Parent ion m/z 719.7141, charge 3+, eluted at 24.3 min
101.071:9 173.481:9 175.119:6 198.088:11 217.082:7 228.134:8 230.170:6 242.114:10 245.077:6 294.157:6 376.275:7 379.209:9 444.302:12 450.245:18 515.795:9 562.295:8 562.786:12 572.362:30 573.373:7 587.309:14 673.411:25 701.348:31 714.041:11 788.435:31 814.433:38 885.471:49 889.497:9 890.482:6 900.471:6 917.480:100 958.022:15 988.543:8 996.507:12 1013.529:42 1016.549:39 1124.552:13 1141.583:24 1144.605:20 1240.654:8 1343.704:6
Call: (tmt)-TLQTN(deam)EVQQALNHAGFR
Assignment confidence: confident, 99%
Chemical formula: C90[13C]4H150N27[15N]O30 | Theoretical neutral mass: 2156.1177 Da | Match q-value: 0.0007 | From protein: EF-hand domain-containing protein (CHLRE_03g200050v5, A8IXR0) | Position in protein: 84-100 | Species: Chlamydomonas reinhardtii | Observed mass: 2156.120 Da | Residues the ladder does not order: T1-L2, G15-F16
Fragment assignments: 101.071 -> immonium Q; 175.119 -> y(1); 217.082 -> internal-TN(deam); 228.134 -> internal-VQ; 230.170 -> cleaved tag; 245.077 -> internal-N(deam)E; 294.157 -> y(5)^2+; 379.209 -> y(3); 444.302 -> b(2); 450.245 -> y(4); 562.786 -> y(10)-NH3^2+; 572.362 -> b(3); 587.309 -> y(5); 673.411 -> b(4); 701.348 -> y(6); 714.041 -> parent-NH3^3+; 788.435 -> b(5); 814.433 -> y(7); 885.471 -> y(8); 917.480 -> b(6); 996.507 -> y(9)-NH3; 1013.529 -> y(9); 1016.549 -> b(7); 1124.552 -> y(10)-NH3; 1141.583 -> y(10); 1144.605 -> b(8); 1240.654 -> y(11); 1343.704 -> b(10)

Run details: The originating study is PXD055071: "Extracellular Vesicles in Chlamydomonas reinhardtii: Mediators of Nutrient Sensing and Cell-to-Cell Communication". Material from Chlamydomonas reinhardtii was analysed. Proteins were cut into peptides with trypsin. The mass spectrometer used was Orbitrap Fusion, with HCD as the fragmentation method.